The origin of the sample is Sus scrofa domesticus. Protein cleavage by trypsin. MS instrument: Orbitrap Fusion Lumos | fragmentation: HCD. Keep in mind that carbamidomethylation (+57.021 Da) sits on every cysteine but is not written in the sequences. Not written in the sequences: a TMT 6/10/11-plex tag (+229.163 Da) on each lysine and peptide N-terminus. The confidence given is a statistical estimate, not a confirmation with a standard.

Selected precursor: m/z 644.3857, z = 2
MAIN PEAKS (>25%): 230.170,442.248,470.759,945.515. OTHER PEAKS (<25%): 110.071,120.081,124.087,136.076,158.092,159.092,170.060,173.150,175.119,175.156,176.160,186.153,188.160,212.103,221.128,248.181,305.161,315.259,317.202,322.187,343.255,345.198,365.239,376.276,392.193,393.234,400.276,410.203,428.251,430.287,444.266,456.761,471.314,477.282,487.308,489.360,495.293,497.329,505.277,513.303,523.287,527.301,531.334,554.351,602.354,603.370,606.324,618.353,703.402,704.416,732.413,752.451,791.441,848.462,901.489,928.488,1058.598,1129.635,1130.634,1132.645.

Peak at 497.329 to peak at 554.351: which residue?
Between the peaks lies a gap of 57.022, matching glycine (G), for which the residue mass is 57.021.

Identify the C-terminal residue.
Arginine [R].

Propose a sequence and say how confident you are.
LPGGPTLTFR - 99%

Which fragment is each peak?
- 120.08: imm(F)
- 158.09: y1-17
- 175.12: y1
- 212.10: internal-PGG
- 230.17: whole tag
- 305.16: y2-17
- 315.26: a1
- 322.19: y2
- 343.26: b1
- 410.20: internal-PGGPT
- 497.33: b3
- 523.29: internal-PGGPTL
- 554.35: b4
- 752.45: b6
- 791.44: y7
- 848.46: y8
- 928.49: y9-17
- 945.52: y9